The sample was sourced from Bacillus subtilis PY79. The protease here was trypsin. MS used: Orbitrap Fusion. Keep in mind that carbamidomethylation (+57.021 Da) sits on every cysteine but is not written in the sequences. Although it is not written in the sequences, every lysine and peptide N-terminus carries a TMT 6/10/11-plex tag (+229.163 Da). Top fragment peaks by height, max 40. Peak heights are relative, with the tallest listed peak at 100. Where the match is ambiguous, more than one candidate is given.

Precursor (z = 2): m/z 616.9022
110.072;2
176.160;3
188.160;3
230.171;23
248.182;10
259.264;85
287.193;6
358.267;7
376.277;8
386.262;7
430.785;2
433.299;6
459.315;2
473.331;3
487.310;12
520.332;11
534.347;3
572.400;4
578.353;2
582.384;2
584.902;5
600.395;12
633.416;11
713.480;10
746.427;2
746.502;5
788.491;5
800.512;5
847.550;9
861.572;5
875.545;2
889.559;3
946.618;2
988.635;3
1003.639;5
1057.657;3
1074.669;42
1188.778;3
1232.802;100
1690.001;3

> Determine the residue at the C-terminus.
Lysine, symbol K.

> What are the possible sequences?
GVTILSGK (confidence 99%)

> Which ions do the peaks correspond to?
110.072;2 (?)
176.160;3 (?)
188.160;3 (?)
230.171;23 (cleaved tag)
248.182;10 (?)
259.264;85 (?)
287.193;6 (b1)
358.267;7 (a2)
376.277;8 (y1)
386.262;7 (b2)
430.785;2 (?)
433.299;6 (y2)
459.315;2 (a3)
473.331;3 (?)
487.310;12 (b3)
520.332;11 (y3)
534.347;3 (?)
572.400;4 (a4)
578.353;2 (?)
582.384;2 (b4-H2O)
584.902;5 (?)
600.395;12 (b4)
633.416;11 (y4)
713.480;10 (b5)
746.427;2 (?)
746.502;5 (y5)
788.491;5 (?)
800.512;5 (b6)
847.550;9 (y6)
861.572;5 (?)
875.545;2 (?)
889.559;3 (?)
946.618;2 (y7)
988.635;3 (?)
1003.639;5 (?)
1057.657;3 (?)
1074.669;42 (?)
1188.778;3 (?)
1232.802;100 (parent)
1690.001;3 (?)